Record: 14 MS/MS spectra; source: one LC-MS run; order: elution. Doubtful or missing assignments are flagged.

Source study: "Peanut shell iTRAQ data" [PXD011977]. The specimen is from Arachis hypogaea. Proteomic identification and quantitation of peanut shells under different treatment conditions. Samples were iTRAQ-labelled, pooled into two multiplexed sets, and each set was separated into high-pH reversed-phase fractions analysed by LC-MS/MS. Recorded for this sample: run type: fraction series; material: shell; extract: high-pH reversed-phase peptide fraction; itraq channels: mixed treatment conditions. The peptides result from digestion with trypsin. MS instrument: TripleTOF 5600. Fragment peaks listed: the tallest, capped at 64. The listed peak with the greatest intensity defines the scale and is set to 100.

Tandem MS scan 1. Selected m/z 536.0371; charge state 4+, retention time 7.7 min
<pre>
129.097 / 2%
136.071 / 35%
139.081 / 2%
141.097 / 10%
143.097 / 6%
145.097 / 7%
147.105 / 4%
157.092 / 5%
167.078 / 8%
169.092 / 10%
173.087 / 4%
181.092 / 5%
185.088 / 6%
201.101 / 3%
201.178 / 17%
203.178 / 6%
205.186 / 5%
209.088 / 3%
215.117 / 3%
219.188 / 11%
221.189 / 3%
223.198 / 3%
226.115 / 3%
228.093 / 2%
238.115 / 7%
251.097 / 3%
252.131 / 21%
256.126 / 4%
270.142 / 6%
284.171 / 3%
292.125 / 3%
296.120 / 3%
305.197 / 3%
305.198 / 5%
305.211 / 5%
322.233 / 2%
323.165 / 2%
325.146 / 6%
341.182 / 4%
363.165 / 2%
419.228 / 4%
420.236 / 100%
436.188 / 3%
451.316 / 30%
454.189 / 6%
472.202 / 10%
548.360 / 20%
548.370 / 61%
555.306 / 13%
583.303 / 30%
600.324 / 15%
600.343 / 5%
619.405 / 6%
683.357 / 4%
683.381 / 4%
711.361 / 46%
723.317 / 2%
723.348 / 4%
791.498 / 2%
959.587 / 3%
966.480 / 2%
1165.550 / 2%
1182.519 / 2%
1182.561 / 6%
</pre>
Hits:
#1 (+304.21)-DYQPSASEPATAAPK(+304.21) (prob. 99%)
Modified residues: an iTRAQ 8-plex tag on the N-terminus and an iTRAQ 8-plex tag on K15 | Precursor error: -3.2 ppm | Explained intensity: 52% | Neutral mass: 2140.119 Da
Ion assignments:
305.211,tag ion
341.182,int(PATA)
420.236,b1
451.316,y1
472.202,int(PSASE)
548.370,y2
555.306,a2
583.303,b2
619.405,y3
683.357,a3
711.361,b3
791.498,y5
959.587,y7
966.480,b6
1165.550,b8-NH3
1182.561,b8

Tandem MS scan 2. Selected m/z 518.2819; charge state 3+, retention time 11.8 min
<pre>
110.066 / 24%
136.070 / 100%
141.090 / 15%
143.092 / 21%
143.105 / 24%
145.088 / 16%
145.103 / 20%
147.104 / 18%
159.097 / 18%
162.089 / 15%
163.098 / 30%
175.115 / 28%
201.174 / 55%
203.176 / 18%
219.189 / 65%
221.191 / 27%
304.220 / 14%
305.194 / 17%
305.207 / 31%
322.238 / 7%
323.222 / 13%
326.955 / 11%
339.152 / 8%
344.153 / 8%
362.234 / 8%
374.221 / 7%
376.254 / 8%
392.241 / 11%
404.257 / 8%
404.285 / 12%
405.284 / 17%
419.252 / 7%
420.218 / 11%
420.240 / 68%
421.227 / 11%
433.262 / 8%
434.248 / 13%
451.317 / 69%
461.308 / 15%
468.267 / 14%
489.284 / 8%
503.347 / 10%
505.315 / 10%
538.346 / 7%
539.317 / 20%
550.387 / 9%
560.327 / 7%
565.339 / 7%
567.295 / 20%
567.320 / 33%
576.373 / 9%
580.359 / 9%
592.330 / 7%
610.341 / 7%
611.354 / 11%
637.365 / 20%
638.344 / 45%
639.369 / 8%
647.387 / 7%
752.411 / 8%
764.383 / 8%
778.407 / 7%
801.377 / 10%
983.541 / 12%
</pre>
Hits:
#1 (+304.21)-DFAYDGEK(+304.21) (prob. 98%)
Modified residues: an iTRAQ 8-plex tag on the N-terminus and an iTRAQ 8-plex tag on K8 | Precursor error: +13.4 ppm | Explained intensity: 22% | Neutral mass: 1551.824 Da
Ion assignments:
392.241,a1
420.240,b1
451.317,y1
539.317,a2
567.295,y7^2+
580.359,y2
610.341,a3
638.344,b3
752.411,y4

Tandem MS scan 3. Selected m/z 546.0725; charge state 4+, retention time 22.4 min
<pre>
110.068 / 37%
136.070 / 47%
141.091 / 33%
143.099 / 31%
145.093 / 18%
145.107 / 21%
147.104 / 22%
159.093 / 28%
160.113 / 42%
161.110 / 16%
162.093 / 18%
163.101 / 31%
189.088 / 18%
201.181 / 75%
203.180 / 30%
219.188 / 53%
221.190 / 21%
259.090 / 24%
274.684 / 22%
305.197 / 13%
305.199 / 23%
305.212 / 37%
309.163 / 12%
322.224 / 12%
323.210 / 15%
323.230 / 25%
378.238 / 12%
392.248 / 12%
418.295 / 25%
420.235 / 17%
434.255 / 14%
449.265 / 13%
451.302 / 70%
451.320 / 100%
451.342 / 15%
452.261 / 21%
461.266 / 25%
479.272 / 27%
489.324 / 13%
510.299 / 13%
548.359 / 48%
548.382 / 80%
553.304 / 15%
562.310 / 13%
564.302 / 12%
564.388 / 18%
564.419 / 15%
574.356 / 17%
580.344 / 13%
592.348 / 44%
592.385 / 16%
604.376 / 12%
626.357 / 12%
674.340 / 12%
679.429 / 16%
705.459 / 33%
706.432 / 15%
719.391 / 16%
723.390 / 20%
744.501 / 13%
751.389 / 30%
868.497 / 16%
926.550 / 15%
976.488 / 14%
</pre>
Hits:
#1 (+304.21)-SSIIYGPQTVSPVPK(+304.21) (prob. 99%)
Modified residues: an iTRAQ 8-plex tag on the N-terminus and an iTRAQ 8-plex tag on K15 | Precursor error: -2.6 ppm | Explained intensity: 18% | Neutral mass: 2180.261 Da
Ion assignments:
305.212,tag ion
392.248,b1
451.320,y1
461.266,b2-H2O
479.272,b2
574.356,b3-H2O
580.344,y8^2+
705.459,b4
744.501,y4
868.497,b5

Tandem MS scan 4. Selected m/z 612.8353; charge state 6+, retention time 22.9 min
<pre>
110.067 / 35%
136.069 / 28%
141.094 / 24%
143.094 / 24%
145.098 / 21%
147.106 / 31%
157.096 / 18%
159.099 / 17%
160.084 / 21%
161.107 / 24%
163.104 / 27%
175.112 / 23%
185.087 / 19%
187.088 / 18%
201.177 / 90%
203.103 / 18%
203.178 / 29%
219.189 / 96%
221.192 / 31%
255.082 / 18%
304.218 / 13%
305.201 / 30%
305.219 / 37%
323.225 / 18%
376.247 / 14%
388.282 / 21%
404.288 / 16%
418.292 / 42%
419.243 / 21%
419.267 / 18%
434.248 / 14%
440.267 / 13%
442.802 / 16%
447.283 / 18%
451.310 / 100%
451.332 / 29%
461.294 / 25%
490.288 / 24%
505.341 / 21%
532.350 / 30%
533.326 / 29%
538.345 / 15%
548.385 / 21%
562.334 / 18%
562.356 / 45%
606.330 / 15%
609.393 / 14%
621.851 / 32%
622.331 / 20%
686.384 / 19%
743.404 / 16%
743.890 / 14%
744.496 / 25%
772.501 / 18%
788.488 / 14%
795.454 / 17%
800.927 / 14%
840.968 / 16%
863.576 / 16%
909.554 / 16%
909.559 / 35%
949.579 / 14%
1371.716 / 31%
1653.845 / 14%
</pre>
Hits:
#1 (+304.21)-K(+304.21)GDFADENNATTESDIEETLK(+304.21)K(+304.21) (prob. 60%)
Neutral mass: 3670.968 Da
Ion assignments:
451.310,y1
621.851,b6^2+
686.384,b7^2+
743.404,b8^2+
909.559,b3
1371.716,b7
1653.845,b10-NH3

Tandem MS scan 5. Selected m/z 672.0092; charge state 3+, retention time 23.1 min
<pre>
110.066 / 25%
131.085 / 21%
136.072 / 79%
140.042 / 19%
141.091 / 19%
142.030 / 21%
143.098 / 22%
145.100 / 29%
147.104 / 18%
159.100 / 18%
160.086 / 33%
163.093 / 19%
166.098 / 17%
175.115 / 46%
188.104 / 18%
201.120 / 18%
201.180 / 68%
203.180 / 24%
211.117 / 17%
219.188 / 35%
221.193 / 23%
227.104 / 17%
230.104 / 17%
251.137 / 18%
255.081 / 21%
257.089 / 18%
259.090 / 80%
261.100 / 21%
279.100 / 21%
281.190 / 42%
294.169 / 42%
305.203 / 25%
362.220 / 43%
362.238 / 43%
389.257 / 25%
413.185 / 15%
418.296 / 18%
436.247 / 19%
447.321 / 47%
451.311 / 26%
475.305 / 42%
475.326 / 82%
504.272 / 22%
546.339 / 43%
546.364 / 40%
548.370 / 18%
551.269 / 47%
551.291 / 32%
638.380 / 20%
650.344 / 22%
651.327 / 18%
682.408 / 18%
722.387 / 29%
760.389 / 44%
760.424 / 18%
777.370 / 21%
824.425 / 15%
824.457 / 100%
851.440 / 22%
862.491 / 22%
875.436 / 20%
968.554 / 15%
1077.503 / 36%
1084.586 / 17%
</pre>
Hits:
#1 (+304.21)-GLAYDISDDQQDITR (prob. 99%)
Modified residues: an iTRAQ 8-plex tag on the N-terminus | Precursor error: +5.0 ppm | Explained intensity: 18% | Neutral mass: 2013.006 Da
Ion assignments:
362.238,b1
389.257,y3
475.326,b2
546.364,b3
824.457,b5
875.436,y7
1077.503,y9

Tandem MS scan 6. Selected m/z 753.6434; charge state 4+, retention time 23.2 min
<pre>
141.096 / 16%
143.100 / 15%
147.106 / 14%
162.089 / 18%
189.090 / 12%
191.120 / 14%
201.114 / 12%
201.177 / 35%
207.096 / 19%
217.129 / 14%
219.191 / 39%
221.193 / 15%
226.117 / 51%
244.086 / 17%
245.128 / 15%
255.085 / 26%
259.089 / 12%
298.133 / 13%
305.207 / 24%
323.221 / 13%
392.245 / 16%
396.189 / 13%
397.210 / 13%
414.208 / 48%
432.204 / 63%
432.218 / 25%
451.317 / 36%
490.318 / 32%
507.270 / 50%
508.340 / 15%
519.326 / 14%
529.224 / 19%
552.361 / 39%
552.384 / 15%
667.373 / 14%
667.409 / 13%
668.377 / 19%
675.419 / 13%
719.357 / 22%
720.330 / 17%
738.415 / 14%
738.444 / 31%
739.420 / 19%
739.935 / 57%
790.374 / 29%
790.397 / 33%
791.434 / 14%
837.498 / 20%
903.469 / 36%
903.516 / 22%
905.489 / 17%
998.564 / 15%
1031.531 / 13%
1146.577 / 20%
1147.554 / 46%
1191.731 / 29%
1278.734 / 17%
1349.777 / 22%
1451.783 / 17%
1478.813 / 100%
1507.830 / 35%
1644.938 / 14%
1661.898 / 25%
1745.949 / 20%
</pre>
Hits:
#1 (+304.21)-K(+304.21)IEPDSAEPSTQDSLEPFPQTS (prob. 90%)
Modified residues: an iTRAQ 8-plex tag on the N-terminus and an iTRAQ 8-plex tag on K1 | Precursor error: +7.0 ppm | Explained intensity: 19% | Neutral mass: 3010.544 Da
Ion assignments:
207.096,y2
305.207,tag ion
432.204,y4
490.318,b3^2+
1278.734,b6
1349.777,b7
1478.813,b8
1745.949,b11-H2O

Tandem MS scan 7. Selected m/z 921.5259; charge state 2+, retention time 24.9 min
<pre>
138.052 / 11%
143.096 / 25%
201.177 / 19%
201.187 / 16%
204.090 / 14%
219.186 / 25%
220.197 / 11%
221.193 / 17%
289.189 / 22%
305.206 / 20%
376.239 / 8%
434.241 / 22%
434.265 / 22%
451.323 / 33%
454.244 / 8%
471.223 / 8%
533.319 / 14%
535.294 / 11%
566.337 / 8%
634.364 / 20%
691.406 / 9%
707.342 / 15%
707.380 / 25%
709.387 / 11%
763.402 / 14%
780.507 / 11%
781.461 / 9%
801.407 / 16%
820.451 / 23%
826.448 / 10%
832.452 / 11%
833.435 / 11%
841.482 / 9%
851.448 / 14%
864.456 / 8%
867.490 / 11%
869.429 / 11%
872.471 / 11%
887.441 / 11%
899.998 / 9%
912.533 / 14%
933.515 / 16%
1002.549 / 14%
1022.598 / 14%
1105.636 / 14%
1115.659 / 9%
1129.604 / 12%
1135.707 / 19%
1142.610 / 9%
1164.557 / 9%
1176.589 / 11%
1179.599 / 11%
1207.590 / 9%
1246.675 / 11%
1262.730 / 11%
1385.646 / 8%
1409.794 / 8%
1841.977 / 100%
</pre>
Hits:
#1 (+304.21)-ETGDILSLEEK(+304.21) (prob. 98%)
Modified residues: an iTRAQ 8-plex tag on the N-terminus and an iTRAQ 8-plex tag on K11 | Precursor error: +7.0 ppm | Explained intensity: 18% | Neutral mass: 1841.037 Da
Ion assignments:
451.323,y1
535.294,b2
691.406,y3-H2O
707.342,b4
820.451,b5
933.515,b6
1002.549,b7-H2O
1022.598,y6
1135.707,y7

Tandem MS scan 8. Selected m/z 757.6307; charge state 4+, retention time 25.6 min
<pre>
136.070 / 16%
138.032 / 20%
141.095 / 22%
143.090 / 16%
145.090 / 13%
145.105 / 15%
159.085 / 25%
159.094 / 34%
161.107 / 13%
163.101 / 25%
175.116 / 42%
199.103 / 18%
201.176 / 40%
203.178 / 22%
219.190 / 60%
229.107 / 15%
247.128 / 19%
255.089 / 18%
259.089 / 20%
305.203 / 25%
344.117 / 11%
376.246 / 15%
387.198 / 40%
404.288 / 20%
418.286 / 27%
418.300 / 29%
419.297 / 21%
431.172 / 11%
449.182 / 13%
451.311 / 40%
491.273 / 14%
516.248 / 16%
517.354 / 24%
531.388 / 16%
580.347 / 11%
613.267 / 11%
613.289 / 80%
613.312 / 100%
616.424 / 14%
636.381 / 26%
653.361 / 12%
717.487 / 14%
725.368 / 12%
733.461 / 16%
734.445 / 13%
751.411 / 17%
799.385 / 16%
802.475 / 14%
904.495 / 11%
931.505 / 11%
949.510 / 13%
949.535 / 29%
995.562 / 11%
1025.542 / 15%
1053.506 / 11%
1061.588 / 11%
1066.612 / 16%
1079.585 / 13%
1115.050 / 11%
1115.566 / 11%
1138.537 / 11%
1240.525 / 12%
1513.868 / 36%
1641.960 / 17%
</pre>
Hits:
#1 (+304.21)-IISDSEIM(+15.99)K(+304.21)EDDNNWPEPDR (prob. 90%)
Modified residues: an iTRAQ 8-plex tag on the N-terminus, oxidation on M8 and an iTRAQ 8-plex tag on K9 | Precursor error: +6.1 ppm | Explained intensity: 26% | Neutral mass: 3026.494 Da
Ion assignments:
159.094,immonium W
175.116,y1
387.198,y3
418.300,b1
516.248,y4
531.388,b2
613.289,y5
799.385,y6
802.475,b5-H2O
931.505,b6-H2O
949.510,b6
1115.050,b14^2+
1240.525,y18-NH3^2+
1641.960,b9

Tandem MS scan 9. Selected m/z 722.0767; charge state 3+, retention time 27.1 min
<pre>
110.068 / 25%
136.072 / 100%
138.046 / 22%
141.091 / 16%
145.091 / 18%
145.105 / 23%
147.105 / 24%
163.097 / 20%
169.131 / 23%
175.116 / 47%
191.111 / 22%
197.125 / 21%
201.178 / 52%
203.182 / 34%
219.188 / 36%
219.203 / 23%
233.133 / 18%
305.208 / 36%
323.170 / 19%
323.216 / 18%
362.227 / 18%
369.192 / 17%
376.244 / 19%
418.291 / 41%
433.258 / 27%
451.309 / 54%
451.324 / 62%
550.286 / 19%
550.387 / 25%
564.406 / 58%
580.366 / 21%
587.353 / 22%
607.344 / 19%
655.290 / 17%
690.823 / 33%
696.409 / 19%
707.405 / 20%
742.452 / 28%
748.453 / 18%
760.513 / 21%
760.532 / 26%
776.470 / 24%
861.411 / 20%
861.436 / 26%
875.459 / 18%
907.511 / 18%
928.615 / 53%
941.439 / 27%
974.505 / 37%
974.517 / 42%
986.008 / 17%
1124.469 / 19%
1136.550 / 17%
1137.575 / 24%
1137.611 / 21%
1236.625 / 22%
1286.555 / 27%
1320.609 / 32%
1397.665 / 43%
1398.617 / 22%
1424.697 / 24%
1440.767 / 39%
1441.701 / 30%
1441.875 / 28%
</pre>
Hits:
#1 (+304.21)-GPQC(+57.02)NLYVPAPVLK(+304.21) (prob. 90%)
Modified residues: an iTRAQ 8-plex tag on the N-terminus, carbamidomethylation on C4 and an iTRAQ 8-plex tag on K14 | Precursor error: -11.7 ppm | Explained intensity: 19% | Neutral mass: 2163.208 Da
Ion assignments:
362.227,b1
451.324,y1
564.406,y2
587.353,b3
760.532,y4
861.411,b5
928.615,y6
974.505,b6
1137.575,b7
1236.625,b8

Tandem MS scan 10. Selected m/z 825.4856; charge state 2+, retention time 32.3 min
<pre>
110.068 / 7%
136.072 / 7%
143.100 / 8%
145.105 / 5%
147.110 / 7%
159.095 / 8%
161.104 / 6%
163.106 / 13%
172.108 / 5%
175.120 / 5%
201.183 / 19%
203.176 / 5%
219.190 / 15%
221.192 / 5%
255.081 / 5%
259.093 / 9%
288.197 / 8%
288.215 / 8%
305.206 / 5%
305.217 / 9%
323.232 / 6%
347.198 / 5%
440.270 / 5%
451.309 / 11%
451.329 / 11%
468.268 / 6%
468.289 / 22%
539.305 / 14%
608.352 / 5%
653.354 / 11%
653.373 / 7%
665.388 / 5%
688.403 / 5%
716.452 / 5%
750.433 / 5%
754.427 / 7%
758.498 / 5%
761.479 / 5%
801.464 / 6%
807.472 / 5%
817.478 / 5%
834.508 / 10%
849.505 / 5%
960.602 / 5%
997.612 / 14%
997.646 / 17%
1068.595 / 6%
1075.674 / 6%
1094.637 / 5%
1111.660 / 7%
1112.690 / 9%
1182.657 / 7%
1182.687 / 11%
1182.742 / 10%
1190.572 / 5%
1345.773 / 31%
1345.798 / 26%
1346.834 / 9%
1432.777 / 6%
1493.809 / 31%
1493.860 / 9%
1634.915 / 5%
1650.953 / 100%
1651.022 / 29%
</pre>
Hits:
#1 (+304.21)-YANPVLLSAEIR (prob. 90%)
Modified residues: an iTRAQ 8-plex tag on the N-terminus | Precursor error: +6.7 ppm | Explained intensity: 11% | Neutral mass: 1648.957 Da
Ion assignments:
175.120,y1
468.268,b1
539.305,b2
653.354,b3
688.403,y6
997.612,y9
1094.637,y10-NH3
1111.660,y10
1182.687,y11

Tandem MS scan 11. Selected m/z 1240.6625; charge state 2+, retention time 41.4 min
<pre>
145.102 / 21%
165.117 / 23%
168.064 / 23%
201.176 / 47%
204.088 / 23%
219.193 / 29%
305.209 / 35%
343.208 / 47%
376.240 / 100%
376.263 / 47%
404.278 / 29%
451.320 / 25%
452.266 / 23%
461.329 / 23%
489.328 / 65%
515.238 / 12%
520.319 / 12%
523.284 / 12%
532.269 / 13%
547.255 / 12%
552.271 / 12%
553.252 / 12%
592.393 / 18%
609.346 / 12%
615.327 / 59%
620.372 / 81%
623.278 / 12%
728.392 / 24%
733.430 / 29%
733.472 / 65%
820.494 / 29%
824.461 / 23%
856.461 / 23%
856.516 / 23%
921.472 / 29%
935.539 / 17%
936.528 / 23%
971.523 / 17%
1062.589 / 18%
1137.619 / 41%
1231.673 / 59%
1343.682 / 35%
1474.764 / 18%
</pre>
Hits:
#1 (+304.21)-AIMISDAMETGTVQINSAPAR (prob. 90%)
Modified residues: an iTRAQ 8-plex tag on the N-terminus | Precursor error: +15.6 ppm | Explained intensity: 36% | Neutral mass: 2479.310 Da
Ion assignments:
305.209,tag ion
343.208,y3
489.328,b2
615.327,y6
620.372,b3
728.392,y7
733.472,b4
820.494,b5
856.461,y8
1343.682,y13

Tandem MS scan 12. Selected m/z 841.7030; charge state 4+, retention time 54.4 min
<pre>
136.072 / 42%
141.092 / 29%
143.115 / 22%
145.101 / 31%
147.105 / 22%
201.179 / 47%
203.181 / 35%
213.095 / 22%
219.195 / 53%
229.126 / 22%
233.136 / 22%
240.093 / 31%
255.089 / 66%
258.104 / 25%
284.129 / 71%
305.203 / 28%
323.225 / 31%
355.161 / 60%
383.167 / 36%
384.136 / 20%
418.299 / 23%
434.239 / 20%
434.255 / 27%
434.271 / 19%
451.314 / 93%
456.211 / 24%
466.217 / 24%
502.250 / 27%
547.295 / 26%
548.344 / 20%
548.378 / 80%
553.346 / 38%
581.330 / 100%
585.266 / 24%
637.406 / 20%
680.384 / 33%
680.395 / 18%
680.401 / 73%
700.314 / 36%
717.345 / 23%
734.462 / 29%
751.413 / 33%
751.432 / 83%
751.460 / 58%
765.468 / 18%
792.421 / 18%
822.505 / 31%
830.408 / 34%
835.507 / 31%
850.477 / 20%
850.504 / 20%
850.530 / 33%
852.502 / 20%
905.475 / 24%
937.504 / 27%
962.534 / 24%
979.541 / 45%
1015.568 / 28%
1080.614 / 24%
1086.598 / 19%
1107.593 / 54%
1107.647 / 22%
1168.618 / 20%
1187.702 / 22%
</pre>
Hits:
#1 (+304.21)-EFVAVEQPGEAFTNILFSSGTTGEPK(+304.21) (prob. 90%)
Modified residues: an iTRAQ 8-plex tag on the N-terminus and an iTRAQ 8-plex tag on K26 | Precursor error: +9.9 ppm | Explained intensity: 28% | Organism: Arachis hypogaea | Neutral mass: 3362.783 Da
Ion assignments:
355.161,int(EQP)
434.255,b1
451.314,y1
548.378,y2
581.330,b2
680.395,b3
751.432,b4
822.505,a5
850.504,b5
979.541,b6
1107.593,b7

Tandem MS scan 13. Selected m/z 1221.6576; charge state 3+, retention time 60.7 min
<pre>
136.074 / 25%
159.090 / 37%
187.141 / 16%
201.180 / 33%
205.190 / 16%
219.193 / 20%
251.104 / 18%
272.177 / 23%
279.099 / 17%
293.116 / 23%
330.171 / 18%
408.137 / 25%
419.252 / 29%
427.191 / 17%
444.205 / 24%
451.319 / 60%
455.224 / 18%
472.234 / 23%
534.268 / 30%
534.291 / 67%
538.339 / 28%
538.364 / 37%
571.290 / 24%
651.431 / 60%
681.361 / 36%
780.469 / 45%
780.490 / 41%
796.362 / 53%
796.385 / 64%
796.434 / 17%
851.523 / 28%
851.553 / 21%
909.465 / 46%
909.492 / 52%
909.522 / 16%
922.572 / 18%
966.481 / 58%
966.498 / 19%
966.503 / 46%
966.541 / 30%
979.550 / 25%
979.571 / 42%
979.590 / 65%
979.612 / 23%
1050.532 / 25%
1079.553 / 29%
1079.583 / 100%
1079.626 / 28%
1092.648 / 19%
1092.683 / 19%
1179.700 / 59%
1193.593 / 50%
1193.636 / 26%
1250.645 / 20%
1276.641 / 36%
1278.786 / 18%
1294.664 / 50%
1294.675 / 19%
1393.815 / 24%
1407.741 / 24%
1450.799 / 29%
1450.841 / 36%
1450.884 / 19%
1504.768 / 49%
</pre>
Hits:
#1 (+304.21)-NDFDLGLNTLDYEVWLGDVSIGAAELSK(+304.21) (prob. 99%)
Modified residues: an iTRAQ 8-plex tag on the N-terminus and an iTRAQ 8-plex tag on K28 | Precursor error: +14.5 ppm | Explained intensity: 48% | Organism: Arachis hypogaea | Neutral mass: 3661.951 Da
Ion assignments:
136.074,immonium Y
159.090,immonium W
251.104,int(DY-CO)
279.099,int(DY)
408.137,int(DYE)
419.252,b1
444.205,int(NTLD)
451.319,y1
534.291,b2
651.431,y3
681.361,b3
780.469,y4
796.385,b4
851.523,y5
909.465,b5
966.481,b6
979.571,y7
1079.553,b7
1092.648,y8
1179.700,y9
1193.593,b8
1276.641,b9-H2O
1294.664,b9
1407.741,b10
1450.799,y12
1504.768,b11-H2O

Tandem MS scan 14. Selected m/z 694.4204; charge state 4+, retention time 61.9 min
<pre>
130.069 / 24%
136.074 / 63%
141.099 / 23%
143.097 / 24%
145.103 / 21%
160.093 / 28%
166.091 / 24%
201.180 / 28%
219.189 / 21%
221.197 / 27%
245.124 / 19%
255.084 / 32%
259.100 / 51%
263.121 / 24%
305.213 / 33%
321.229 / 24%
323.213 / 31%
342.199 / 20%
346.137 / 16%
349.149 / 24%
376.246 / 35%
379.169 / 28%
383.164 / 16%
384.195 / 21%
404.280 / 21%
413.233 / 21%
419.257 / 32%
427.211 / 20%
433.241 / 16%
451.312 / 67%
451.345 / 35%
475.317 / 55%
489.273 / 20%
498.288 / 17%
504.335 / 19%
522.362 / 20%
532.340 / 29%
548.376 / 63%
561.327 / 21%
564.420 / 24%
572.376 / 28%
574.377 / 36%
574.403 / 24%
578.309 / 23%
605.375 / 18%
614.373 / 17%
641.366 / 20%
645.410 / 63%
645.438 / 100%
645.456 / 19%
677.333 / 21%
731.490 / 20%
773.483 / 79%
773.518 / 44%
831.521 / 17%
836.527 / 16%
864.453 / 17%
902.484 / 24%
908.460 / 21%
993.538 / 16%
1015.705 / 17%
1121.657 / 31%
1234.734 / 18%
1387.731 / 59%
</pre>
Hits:
#1 (+304.21)-AVVAQYGQIIIDLLAADAPPK(+304.21) (prob. 90%)
Modified residues: an iTRAQ 8-plex tag on the N-terminus and an iTRAQ 8-plex tag on K21 | Precursor error: +11.6 ppm | Explained intensity: 28% | Organism: Arachis hypogaea | Neutral mass: 2773.652 Da
Ion assignments:
136.074,immonium Y
305.213,tag ion
323.213,y3^2+
342.199,int(IID)
349.149,int(QYG)
376.246,b1
451.312,y1
475.317,b2
548.376,y2
574.377,b3
773.483,b5
1234.734,b9